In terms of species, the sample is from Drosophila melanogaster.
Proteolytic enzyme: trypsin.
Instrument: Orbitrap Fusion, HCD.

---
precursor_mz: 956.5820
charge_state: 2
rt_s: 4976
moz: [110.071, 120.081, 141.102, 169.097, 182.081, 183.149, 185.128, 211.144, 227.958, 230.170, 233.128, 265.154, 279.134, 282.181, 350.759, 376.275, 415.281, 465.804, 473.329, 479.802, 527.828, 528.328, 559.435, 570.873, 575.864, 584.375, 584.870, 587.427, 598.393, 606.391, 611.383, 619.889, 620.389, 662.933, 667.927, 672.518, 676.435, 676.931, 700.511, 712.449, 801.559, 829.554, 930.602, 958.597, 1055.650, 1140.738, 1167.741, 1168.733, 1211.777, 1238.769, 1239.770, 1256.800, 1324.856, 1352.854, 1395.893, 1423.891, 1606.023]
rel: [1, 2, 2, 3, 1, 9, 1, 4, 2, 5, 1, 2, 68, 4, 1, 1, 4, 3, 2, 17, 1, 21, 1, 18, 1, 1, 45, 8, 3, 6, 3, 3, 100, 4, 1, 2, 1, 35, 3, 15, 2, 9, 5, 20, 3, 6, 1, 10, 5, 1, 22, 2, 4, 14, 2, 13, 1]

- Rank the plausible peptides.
  - (tmt)-K(tmt)LEEPIALAPIPY | 0.99

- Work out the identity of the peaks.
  {"b7^2": 620.389, "y2": 279.134, "b6^2": 584.870, "b8^2": 676.931, "b7": 1239.770, "b4": 958.597, "b9^2": 712.449, "b8": 1352.854, "b9": 1423.891, "b6": 1168.733, "b3": 829.554, "internal-PI-CO": 183.149, "b1": 587.427, "a6": 1140.738, "cleaved tag": 230.170, "a4": 930.602, "a7": 1211.777, "internal-PI": 211.144, "a8": 1324.856, "internal-PIA": 282.181, "b5": 1055.650, "b2": 700.511, "b7-H2O^2": 611.383, "internal-AP": 169.097, "a9": 1395.893, "internal-AP-CO": 141.102, "a3": 801.559, "a2": 672.518, "y1": 182.081, "b6-H2O^2": 575.864, "internal-IA": 185.128, "b8-H2O^2": 667.927, "a1": 559.435}

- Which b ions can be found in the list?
  b1, b2, b3, b4, b5, b6, b7, b8 and b9.

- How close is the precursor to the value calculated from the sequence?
  The m/z should be 956.5816 in theory, so the error is +0.4 ppm.

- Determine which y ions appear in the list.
  y1 and y2.